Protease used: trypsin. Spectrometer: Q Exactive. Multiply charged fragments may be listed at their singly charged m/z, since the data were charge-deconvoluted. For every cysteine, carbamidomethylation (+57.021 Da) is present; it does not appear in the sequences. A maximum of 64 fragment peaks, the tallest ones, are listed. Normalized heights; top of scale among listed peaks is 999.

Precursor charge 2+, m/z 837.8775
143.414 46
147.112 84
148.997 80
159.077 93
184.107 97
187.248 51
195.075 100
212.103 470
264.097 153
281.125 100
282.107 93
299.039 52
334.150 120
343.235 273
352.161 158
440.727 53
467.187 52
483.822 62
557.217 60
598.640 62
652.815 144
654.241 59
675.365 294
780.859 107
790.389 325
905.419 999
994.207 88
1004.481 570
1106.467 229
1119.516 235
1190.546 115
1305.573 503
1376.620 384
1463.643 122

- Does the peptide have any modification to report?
  Yes, it has deamidation on N9.

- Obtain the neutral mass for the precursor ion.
  1673.740 Da, calculated as (m/z − 1.00728) × 2.

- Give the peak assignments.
  y1+ +K (147.112), y3+ +PV (343.235), y7+ (675.365), y8+ +D (790.389), y9+ +N[+0.9840] (905.419), y10+ +V (1004.481), y11+ +D (1119.516), y12+ +A (1190.546), y13+ +D (1305.573), y14+ +A (1376.620), y15+ +S (1463.643), y16++ +P (780.859), b2+ +NP (212.103), b2-NH3+ (195.075), b3-H2O+ (281.125), b3-NH3+ (282.107), b4-H2O+ (352.161), b5-H2O+ (467.187), b7-NH3+ (654.241), a2+ (184.107), int. SA (159.077), int. PSADAD (557.217)

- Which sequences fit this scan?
  NPSADADVN[+0.9840]DTGSSPVK
Assignment confidence: 0.99

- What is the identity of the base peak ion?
  m/z 905.419 represents y9+, namely the last 9 residues (NDTGSSPVK), charge 1+.

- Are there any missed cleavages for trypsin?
  Zero.